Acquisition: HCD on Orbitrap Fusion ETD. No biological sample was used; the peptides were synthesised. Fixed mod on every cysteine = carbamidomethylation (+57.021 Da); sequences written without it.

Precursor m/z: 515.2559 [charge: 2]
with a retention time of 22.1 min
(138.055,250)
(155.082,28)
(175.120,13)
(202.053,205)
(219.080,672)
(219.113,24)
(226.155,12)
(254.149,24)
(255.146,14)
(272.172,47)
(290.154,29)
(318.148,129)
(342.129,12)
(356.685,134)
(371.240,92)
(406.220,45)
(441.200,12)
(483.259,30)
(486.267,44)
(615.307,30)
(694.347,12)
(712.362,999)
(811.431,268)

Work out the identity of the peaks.
155.082	b2-CH4SO
175.120	y1
219.080	b2
254.149	b3-CH4SO
255.146	y2-NH3
272.172	y2
290.154	a3
318.148	b3
342.129	internal PED
356.685	y6^2
371.240	y3
406.220	y7^2
441.200	internal VPED
483.259	precursor-CH4SO^2
486.267	y4
615.307	y5
694.347	y6-H2O
712.362	y6
811.431	y7

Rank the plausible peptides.
AM(ox)VPEDVPR (0.99)

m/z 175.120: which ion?
The ion observed at m/z 175.120 is y1. It represents the last residue (R), charge 1+.

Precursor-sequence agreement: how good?
Computed m/z 515.2553, giving +1.1 ppm error.

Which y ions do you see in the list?
y1, y2, y3, y4, y5, y6 and y7.